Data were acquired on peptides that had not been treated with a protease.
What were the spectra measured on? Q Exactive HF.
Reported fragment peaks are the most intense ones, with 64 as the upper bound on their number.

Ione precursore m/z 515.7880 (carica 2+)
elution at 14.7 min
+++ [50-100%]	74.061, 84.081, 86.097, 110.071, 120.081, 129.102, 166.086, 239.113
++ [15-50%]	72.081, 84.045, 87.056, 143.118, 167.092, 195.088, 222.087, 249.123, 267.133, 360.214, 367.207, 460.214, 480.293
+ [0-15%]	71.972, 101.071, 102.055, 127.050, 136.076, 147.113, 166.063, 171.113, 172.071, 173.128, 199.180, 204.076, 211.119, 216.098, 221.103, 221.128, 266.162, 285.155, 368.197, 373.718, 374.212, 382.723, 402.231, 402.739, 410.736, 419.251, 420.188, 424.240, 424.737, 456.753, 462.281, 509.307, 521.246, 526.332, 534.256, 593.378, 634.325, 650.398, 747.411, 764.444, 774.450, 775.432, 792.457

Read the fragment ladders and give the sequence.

A neutral mass of 1029.561 Da follows from the precursor at m/z 515.7880 with charge 2+.

y series read C-terminus first; origin at water plus a proton (19.018):
y1 166.086: +147.068 = F
y2 267.133: +101.047 = T
y 792.457: +525.324 = an unread stretch
The whole peptide (MH+) lies 238.11 above the last y ion, matching a gap, perhaps H + T

b series, N-terminal end first, starting from the mass of a proton (1.007):
b2 239.113: +238.106 = a gap, perhaps H + T
b3 367.207: +128.094 = K
b4 480.293: +113.086 = L/I
b5 593.378: +113.085 = L/I
b6 650.398: +57.020 = G
b7 764.444: +114.046 = N
End of the b ladder to MH+ - H2O: 248.11 = a gap, perhaps F + T

Together the steps give {238.106}KLLGNTF, with each open stretch written as its mass. I and L are not distinguished.

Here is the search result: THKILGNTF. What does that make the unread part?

238.106: TH, 238.107 by calculation
Whole peptide: calculated 1029.561 Da, measured 1029.561.

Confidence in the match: very high
Peak assignments: a1+ (74.061), K-NH3 immonium (84.081), L/I immonium (86.097), N immonium (87.056), H immonium (110.071), F immonium (120.081), internal LG-CO (143.118), y1+ (166.086), internal LG (171.113), internal GN (172.071), a2+ (211.119), internal NT (216.098), b2-H2O+ (221.103), b2+ (239.113), y2-H2O+ (249.123), internal HK (266.162), y2+ (267.133), internal LGN (285.155), b3+ (367.207), b7-H2O++ (373.718), b7-NH3++ (374.212), b7++ (382.723), y4-H2O+ (420.188), b8-H2O++ (424.240), b8-NH3++ (424.737), y8-NH3++ (456.753), b4-H2O+ (462.281), b4+ (480.293), y5-NH3+ (534.256), b5+ (593.378), b6+ (650.398), b7-NH3+ (747.411), b7+ (764.444), y7-H2O+ (774.450), y7-NH3+ (775.432), y7+ (792.457)